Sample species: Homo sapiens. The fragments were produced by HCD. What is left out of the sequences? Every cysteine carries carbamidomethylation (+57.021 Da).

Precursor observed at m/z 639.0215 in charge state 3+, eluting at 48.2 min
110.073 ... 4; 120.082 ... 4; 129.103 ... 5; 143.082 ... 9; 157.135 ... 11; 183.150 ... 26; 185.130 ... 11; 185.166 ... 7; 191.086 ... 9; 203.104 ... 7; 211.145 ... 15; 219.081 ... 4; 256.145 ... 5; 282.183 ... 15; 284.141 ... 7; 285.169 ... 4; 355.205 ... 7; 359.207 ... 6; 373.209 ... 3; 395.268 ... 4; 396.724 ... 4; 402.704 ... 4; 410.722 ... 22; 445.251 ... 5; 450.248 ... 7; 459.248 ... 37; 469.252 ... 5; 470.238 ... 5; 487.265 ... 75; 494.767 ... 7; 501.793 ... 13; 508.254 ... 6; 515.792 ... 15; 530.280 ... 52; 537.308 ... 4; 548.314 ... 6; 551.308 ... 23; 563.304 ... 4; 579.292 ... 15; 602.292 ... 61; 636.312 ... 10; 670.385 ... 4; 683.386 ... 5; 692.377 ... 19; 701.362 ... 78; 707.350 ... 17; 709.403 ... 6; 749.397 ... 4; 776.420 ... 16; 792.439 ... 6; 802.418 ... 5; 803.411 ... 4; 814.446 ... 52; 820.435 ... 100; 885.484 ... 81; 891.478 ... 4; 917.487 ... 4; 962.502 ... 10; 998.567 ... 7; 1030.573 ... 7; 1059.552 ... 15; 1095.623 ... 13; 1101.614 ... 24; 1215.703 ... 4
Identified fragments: Imm-H 110.073, internal-AA 143.082, a2 157.135, internal-PL-CO 183.150, b2 185.130, y2 203.104, internal-PL 211.145, internal-PLA 282.183, internal-QR 285.169, y3 359.207, internal-PLAI 395.268, b8 2+ 410.722, b5 450.248, b9 2+ 459.248, y4-H2O 469.252, y4-NH3 470.238, y4 487.265, internal-HELQ 508.254, b10 2+ 515.792, y10 2+ 548.314, b11 2+ 551.308, b6 579.292, y5 602.292, b7 692.377, y6 701.362, a8 792.439, b8-H2O 802.418, b8-NH3 803.411, y7 814.446, b8 820.435, y8 885.484, b9 917.487, y9 998.567, b10 1030.573, y10 1095.623, b11 1101.614
Suggested sequence: LAAGHELQPLAIVDQRPS (near certain, 99%)
Modified residues: none
Calculated monoisotopic mass: 1914.0323 Da
Precursor error: +5.4 ppm
Species: Homo sapiens
Precursor neutral mass: 1914.043 Da